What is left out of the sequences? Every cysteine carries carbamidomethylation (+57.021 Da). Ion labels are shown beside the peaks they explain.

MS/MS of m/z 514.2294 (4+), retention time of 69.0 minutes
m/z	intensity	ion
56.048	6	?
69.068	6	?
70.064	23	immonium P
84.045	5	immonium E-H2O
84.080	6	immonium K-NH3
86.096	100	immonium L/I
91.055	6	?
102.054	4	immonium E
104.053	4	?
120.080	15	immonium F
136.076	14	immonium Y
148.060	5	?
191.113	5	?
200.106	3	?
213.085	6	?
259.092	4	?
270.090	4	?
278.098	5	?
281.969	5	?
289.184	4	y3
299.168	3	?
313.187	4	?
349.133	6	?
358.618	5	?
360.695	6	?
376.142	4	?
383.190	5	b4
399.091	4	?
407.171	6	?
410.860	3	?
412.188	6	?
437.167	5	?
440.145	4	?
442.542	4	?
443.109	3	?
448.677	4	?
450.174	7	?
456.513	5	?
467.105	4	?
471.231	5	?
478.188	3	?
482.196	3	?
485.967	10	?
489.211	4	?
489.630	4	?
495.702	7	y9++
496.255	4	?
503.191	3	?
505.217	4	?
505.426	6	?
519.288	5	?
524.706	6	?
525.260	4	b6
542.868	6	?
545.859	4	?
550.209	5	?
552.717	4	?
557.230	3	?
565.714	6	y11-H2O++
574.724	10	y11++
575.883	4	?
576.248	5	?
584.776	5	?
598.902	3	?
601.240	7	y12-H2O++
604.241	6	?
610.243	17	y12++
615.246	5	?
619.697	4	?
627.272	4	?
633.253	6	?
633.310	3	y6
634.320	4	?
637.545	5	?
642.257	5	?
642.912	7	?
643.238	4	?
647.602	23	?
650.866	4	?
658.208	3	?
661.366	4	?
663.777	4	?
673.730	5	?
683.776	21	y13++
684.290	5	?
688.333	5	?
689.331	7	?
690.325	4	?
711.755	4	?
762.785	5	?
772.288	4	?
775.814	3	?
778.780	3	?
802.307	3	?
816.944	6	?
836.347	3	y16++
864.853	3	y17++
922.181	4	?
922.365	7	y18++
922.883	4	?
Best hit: IPDGAAYFATGGFDSEQAAK plus a potassium ion in place of a proton (+37.956 Da), site not determined
P(correct): 90%

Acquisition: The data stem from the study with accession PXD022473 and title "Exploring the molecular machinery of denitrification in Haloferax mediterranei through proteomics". The sample derives from Haloferax mediterranei ATCC 33500. Peptides were generated by digestion with trypsin. Fragmentation was done with CID.